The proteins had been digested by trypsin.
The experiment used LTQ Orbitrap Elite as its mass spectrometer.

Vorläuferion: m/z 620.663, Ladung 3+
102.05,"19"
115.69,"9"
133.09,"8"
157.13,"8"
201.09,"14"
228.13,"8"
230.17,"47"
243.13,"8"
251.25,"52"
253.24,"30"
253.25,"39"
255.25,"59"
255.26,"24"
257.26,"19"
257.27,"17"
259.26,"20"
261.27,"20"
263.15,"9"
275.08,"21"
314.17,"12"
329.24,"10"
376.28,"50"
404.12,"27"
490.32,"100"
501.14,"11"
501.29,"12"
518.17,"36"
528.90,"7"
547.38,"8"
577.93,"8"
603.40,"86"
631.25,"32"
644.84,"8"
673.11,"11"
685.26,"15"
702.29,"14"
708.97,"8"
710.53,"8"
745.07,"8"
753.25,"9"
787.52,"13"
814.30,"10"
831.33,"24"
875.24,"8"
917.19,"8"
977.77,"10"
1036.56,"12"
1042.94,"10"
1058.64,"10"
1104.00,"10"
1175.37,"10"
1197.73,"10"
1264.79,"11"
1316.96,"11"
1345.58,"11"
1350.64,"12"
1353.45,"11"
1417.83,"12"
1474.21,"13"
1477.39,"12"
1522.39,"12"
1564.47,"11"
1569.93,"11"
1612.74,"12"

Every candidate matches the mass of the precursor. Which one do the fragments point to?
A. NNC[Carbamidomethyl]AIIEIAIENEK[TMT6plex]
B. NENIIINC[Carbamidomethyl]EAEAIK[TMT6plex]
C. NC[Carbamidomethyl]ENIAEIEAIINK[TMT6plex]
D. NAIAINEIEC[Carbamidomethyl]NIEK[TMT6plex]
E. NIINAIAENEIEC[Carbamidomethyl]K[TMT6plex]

C (NC[Carbamidomethyl]ENIAEIEAIINK[TMT6plex]). Count the b and y ions that match: 1 for A, 1 for B, 10 for C, 1 for D and 2 for E.

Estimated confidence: very strong
Ion assignments: 490.32 (y(2)); 603.40 (y(3)); 376.28 (y(1)); 230.17 (cleaved tag); 518.17 (b(4)); 631.25 (b(5)); 404.12 (b(3)); 831.33 (b(7)); 275.08 (b(2)); 102.05 (imm. E); 685.26 (b(6)-NH3); 702.29 (b(6)); 787.52 (y(5)); 314.17 (int IAE); 501.14 (b(4)-NH3); 814.30 (b(7)-NH3)